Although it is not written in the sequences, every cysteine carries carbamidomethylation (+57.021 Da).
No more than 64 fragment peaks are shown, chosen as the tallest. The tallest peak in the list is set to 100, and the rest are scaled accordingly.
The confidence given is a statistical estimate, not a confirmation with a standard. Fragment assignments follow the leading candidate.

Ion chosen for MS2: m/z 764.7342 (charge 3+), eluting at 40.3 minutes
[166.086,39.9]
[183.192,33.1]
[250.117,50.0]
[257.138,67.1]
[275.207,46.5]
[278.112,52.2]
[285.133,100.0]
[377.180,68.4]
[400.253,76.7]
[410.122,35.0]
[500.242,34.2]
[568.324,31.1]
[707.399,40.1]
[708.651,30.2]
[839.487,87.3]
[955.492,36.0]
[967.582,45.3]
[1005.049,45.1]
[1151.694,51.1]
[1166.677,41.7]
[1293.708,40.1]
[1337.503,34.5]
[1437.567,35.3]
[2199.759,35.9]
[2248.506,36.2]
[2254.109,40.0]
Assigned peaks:
275.207  y2
707.399  y6
1293.708  y11
285.133  b2
568.324  b5
500.242  b9^2
257.138  a2
Candidates, best first:
1. HFVALSTNEEEVTKFGIDKK (fairly high, 90%)
PTMs: none; Monoisotopic mass: 2291.1798 Da; Precursor mass error: +0.4 ppm; Cleavages seen: 5 of 19; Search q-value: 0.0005; Organism: Aspergillus brasiliensis

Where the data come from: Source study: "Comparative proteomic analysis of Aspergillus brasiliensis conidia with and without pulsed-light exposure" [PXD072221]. The sample originates from Aspergillus brasiliensis CBS 101740. The sample: strain: CBS 101740; material: conidia; treatment: pulsed light; dose: 1.24 J/cm2. The peptides result from digestion with trypsin. Measurements were performed with Q Exactive HF as the instrument.